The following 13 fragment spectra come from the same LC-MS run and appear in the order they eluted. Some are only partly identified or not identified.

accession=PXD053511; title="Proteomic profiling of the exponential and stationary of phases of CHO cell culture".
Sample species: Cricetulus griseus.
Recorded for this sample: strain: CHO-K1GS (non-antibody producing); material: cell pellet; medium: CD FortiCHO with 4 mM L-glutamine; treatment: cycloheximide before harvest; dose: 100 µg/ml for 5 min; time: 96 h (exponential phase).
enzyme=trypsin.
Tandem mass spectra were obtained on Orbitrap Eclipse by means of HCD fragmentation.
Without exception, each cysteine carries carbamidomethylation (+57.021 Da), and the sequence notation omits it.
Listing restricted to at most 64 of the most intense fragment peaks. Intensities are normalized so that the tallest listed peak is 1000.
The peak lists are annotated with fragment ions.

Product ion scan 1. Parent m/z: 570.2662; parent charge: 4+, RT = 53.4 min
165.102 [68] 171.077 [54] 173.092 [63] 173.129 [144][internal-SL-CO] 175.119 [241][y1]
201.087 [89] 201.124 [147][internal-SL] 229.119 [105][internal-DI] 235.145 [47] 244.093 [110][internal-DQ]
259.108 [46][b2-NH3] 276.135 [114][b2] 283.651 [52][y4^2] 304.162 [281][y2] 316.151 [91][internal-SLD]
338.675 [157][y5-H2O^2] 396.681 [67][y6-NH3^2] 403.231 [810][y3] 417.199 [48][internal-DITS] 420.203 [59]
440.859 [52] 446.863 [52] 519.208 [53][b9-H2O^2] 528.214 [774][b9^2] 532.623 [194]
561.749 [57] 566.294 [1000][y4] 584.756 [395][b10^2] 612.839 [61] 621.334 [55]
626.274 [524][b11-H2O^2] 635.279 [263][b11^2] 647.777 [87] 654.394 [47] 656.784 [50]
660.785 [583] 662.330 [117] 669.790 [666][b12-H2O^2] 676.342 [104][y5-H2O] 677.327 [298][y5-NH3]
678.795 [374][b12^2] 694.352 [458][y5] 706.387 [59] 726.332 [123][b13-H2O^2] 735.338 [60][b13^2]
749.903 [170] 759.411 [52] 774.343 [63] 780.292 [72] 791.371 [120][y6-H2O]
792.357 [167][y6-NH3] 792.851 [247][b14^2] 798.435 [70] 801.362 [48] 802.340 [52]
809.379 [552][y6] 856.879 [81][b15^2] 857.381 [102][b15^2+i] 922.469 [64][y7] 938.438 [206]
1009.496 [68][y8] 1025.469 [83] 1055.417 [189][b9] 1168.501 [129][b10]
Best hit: FQSSHHS[+27.9949]TDITSLDQYVER
Match confidence: doubtful
Could also be: FQS[+27.9949]SHHSTDITSLDQYVER (doubtful); FQSS[+27.9949]HHSTDITSLDQYVER (doubtful); FQSSHHST[+27.9949]DITSLDQYVER (doubtful)
Positional isomers that this scan does not fully resolve.
From protein: Endoplasmin (Hsp90b1, G3HQM6) | Neutral mass: 2277.036 Da

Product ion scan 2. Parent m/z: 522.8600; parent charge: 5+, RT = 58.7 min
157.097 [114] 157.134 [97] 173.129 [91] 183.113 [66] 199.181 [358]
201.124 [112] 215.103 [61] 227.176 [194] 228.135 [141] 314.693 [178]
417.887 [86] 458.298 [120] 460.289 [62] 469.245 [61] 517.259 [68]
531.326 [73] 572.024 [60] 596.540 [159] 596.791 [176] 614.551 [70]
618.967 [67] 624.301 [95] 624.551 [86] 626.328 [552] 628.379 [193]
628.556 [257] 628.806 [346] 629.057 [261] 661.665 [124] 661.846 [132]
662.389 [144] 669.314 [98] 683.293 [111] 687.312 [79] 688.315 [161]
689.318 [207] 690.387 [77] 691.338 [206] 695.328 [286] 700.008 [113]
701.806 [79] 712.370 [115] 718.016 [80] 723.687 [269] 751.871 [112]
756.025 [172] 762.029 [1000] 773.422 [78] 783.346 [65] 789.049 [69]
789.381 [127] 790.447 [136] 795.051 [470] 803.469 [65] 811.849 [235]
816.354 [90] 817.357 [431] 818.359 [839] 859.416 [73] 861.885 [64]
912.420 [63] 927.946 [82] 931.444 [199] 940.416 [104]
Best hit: no reliable match
Neutral mass: 2609.264 Da

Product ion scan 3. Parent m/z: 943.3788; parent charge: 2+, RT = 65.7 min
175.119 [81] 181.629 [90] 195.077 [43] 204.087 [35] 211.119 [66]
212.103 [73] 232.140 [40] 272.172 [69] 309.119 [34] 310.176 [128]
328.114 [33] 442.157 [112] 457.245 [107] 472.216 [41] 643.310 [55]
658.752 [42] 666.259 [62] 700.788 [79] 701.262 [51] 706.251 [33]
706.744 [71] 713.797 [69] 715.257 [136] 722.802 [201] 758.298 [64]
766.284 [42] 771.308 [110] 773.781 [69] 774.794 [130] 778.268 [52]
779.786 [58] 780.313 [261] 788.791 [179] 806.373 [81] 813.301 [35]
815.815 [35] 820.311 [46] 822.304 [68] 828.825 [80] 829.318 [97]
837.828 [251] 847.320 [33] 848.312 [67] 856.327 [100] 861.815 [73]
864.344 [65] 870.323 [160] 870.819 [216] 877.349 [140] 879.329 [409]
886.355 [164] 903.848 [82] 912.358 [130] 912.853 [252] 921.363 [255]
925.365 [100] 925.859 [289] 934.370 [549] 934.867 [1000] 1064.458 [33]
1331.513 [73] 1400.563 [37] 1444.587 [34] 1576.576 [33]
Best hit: no peptide assigned
Neutral mass: 1884.743 Da

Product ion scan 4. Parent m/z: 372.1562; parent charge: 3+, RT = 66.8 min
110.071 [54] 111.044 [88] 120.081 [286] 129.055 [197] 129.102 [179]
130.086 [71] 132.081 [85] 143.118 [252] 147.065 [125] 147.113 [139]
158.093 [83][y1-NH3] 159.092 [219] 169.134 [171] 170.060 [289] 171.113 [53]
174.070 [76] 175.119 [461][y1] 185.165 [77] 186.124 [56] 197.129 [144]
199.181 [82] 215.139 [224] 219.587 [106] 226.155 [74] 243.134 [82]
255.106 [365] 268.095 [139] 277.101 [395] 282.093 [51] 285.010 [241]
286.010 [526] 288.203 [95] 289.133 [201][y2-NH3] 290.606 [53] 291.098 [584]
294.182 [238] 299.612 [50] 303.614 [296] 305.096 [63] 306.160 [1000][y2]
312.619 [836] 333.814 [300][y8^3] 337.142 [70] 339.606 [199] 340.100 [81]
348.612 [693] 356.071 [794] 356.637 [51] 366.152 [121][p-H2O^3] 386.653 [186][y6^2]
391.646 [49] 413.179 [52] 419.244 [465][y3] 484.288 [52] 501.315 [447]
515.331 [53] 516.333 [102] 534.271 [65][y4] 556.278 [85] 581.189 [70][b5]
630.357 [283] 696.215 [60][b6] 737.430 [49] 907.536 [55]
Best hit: DNLAEDIMR + a calcium ion in place of two protons (+37.947 Da) (site open)
Match confidence: fairly confident
From protein: Vimentin (Vim, G3HHR3) | Neutral mass: 1113.447 Da

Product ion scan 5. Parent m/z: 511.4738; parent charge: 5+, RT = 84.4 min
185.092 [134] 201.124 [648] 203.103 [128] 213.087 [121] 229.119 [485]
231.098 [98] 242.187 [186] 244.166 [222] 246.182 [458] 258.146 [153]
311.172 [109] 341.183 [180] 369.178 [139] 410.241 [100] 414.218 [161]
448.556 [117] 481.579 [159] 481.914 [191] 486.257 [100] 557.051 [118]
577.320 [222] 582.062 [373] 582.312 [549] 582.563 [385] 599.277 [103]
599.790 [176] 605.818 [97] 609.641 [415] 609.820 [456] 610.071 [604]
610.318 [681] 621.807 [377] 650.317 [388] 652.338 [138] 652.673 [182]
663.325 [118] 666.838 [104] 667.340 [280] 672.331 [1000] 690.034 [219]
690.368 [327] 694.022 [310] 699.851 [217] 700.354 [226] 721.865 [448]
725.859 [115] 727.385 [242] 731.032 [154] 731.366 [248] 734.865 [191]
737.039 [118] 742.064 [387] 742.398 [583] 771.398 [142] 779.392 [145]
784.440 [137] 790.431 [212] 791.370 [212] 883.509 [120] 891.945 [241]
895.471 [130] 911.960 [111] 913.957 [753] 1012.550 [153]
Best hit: no reliable match
Neutral mass: 2552.333 Da

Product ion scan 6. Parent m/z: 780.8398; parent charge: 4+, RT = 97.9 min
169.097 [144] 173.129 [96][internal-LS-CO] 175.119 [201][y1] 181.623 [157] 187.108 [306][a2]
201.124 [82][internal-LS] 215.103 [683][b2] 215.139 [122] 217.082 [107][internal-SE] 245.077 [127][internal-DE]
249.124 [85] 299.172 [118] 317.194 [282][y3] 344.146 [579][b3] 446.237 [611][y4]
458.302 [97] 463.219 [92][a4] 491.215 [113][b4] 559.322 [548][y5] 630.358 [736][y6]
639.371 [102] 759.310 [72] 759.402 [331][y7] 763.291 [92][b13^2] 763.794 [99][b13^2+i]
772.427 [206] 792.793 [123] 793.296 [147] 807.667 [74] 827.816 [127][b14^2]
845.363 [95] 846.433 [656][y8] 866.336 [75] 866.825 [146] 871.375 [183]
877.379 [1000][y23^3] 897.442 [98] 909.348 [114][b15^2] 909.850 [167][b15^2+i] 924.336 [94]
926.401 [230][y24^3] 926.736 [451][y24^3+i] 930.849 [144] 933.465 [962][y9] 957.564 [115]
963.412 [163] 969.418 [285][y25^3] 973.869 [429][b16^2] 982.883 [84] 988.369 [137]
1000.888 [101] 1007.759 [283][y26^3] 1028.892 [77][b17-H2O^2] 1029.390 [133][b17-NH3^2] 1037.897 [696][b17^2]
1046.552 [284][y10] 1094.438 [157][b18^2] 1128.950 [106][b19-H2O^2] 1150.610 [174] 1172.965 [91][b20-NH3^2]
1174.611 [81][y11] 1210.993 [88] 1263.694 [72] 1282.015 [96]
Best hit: VDEFPLCGHMVSDEYEQLSSEALEAAR, carrying a calcium ion in place of two protons (+37.947 Da) at an undetermined site
Match confidence: fairly confident
Neutral mass: 3119.330 Da

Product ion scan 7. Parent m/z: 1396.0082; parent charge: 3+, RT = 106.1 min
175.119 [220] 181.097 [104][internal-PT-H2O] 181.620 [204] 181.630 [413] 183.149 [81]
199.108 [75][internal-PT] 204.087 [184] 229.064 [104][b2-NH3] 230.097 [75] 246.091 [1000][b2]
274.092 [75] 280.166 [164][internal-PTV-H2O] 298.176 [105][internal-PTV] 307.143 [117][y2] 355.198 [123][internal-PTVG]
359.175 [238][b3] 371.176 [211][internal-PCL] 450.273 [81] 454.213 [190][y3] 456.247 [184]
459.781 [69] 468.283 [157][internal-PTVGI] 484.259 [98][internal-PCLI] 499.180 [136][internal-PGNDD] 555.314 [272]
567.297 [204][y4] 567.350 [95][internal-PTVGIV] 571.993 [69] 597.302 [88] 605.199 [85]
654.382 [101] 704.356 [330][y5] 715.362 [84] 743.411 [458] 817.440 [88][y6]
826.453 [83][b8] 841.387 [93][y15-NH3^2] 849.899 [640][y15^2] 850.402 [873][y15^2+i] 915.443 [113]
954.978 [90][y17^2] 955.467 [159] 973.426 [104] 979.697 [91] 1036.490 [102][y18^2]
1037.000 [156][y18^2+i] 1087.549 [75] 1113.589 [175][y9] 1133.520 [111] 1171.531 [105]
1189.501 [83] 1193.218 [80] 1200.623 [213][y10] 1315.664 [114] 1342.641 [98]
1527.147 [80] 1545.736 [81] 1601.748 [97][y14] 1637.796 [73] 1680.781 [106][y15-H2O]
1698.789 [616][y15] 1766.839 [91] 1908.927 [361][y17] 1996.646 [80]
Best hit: MNIPTVGIVDTNCNPCLITYPIPGNDDSPQAIHLFCK isolated at M+1
Match confidence: fairly confident
Formula: C182H286N48O57S4 | Intensity explained: 63% | Bonds covered: 14 of 36 | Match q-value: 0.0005 | Neutral mass: 4185.003 Da (M+1 peak) | Order taken from the database: M1-N2, P4-I8, V9-T19, P21-I22, G24-D27, P29-A31, C36-K37

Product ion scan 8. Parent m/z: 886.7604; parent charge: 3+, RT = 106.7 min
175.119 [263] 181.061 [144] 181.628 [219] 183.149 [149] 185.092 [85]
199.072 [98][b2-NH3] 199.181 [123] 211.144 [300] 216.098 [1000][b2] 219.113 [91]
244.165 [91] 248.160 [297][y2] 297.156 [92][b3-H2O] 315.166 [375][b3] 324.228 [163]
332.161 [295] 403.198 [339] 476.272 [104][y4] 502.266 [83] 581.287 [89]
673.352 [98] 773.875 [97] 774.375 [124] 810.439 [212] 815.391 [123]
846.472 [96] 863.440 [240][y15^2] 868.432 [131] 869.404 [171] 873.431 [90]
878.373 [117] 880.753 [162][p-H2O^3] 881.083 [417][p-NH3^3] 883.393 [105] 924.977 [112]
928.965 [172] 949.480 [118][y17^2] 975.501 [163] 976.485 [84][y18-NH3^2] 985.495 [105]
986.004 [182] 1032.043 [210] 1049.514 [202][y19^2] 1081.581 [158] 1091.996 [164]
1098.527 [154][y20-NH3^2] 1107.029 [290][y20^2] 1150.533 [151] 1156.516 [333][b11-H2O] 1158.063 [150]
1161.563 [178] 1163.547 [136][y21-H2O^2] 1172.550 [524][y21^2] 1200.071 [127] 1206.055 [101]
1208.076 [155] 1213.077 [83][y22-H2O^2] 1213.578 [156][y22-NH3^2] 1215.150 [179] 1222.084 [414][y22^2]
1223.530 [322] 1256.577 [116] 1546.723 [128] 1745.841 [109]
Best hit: SQVMDEATALQLQEGLTSIEEVTK with a potassium ion in place of a proton (+37.956 Da); the site is not settled
Match confidence: tentative
Neutral mass: 2657.259 Da

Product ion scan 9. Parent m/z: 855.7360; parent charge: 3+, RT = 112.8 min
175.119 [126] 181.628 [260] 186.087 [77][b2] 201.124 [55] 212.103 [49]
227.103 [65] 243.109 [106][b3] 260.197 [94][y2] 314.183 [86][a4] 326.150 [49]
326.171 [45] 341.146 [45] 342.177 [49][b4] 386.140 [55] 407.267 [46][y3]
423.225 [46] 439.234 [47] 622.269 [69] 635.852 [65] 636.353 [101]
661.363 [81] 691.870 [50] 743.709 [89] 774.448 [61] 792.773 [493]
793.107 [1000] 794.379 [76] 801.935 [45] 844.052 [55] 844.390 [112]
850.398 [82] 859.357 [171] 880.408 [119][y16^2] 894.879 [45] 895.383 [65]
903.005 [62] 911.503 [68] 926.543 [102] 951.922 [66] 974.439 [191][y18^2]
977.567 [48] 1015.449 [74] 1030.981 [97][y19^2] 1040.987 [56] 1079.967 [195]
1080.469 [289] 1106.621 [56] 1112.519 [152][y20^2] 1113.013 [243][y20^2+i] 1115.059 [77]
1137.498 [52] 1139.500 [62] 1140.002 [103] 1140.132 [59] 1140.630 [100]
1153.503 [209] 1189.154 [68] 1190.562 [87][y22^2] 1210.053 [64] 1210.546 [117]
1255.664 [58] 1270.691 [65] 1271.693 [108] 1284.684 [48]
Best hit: GQGVYLGMPGCLPAYDALAGEFIK with a calcium ion in place of two protons (+37.947 Da); the site is not settled
Match confidence: tentative
Neutral mass: 2564.186 Da

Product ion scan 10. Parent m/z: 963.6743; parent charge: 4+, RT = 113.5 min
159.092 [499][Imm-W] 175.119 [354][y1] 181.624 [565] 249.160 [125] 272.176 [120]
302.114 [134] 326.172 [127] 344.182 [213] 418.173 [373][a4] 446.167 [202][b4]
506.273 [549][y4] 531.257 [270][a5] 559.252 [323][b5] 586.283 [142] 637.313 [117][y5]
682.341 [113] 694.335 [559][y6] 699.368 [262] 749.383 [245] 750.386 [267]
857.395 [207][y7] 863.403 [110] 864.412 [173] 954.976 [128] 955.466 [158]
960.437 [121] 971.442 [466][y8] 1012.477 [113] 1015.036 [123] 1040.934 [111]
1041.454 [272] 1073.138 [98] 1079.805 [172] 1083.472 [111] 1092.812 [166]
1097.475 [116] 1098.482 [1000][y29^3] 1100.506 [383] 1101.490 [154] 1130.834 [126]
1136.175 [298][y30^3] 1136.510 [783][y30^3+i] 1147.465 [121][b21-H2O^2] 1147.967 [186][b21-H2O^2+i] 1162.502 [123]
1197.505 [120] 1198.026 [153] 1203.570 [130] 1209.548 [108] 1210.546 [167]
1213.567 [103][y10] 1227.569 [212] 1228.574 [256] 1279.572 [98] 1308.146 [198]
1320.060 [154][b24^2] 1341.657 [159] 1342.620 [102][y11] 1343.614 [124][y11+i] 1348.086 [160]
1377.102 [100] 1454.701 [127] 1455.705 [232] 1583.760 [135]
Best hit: GSDWLGDQDAIHYMTEQAPASVVELENYGMPFSR with a calcium ion in place of two protons (+37.947 Da) (unlocalised)
Match confidence: tentative
Neutral mass: 3850.668 Da

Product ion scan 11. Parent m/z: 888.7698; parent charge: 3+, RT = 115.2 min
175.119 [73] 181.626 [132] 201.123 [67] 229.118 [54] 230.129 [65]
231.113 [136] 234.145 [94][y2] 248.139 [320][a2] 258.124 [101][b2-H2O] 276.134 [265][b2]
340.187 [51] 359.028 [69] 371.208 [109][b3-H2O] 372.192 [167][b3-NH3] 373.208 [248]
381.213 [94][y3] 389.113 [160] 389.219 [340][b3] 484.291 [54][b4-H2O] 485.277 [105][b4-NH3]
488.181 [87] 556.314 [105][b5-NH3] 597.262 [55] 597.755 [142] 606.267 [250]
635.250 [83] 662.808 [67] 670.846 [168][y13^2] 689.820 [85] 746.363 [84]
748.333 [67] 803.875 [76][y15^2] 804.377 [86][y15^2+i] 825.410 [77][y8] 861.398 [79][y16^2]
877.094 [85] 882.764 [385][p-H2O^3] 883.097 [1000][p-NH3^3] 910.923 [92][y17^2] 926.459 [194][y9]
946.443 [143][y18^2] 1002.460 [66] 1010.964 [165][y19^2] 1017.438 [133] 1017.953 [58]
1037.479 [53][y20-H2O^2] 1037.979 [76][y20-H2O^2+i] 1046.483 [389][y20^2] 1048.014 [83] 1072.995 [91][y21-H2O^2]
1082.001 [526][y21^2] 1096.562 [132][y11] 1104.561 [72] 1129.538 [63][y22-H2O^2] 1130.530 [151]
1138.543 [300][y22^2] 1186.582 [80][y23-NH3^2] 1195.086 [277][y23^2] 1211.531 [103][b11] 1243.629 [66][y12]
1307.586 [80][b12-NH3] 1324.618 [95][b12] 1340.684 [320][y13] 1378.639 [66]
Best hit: QFLLAAEAVDDIPFGITSNSGVFSK, carrying a calcium ion in place of two protons (+37.947 Da) at an undetermined site
Match confidence: fairly confident
Neutral mass: 2663.288 Da

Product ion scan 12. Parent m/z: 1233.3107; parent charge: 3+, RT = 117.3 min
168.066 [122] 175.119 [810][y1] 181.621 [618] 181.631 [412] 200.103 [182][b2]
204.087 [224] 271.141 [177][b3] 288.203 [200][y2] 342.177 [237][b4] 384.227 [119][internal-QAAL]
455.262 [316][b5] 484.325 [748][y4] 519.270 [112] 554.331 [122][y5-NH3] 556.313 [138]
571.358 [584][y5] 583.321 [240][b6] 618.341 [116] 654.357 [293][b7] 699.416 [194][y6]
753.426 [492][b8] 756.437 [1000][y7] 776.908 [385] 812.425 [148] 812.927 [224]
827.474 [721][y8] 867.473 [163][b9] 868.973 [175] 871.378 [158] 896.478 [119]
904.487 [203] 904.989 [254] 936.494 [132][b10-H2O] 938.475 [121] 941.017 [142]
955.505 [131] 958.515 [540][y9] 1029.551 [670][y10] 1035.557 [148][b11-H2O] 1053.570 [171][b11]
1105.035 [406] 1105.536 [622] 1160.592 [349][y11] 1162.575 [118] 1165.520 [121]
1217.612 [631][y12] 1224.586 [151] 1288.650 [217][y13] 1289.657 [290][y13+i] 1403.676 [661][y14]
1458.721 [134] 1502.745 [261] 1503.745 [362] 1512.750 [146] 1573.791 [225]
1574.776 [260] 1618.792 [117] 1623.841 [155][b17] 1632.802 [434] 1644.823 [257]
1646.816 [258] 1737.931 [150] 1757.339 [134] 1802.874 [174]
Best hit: AQAALQAVNSVQSGNLALAASAAALDAGMAMAGQSPVLR isolated at M+3
Match confidence: confident
Formula: C155H264N48O52S2 | Intensity explained: 56% | Bonds covered: 23 of 38 | From protein: Polypyrimidine tract-binding protein 1 (LOC113838461, A0A9J7HFM5) | Neutral mass: 3696.910 Da (M+3 peak) | Order taken from the database: A1-Q2, S10-V11, Q12-A17, L18-L25, P36-V37

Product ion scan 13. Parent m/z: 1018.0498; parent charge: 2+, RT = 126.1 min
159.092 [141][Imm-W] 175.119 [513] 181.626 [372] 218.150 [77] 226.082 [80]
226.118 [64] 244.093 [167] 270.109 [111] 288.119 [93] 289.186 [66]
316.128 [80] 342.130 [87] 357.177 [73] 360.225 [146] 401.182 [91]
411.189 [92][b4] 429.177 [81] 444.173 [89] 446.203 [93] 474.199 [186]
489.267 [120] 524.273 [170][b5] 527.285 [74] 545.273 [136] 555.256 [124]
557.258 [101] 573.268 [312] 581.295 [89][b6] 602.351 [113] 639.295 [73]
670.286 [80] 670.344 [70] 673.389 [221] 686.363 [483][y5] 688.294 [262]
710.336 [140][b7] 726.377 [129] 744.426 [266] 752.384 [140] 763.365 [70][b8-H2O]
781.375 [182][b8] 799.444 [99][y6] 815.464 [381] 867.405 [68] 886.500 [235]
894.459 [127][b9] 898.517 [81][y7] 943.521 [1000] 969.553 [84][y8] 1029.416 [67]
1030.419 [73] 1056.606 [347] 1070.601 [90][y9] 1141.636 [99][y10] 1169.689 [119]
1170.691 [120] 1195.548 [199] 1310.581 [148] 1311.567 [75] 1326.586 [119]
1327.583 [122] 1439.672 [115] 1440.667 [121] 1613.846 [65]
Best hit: EIAD[-18.0106]LGEALATAVIPQWQK
Match confidence: tentative
Could also be: EIADLGE[-18.0106]ALATAVIPQWQK (doubtful); E[-18.0106]IADLGEALATAVIPQWQK (doubtful)
Positional isomers that this scan does not fully resolve.
Neutral mass: 2034.085 Da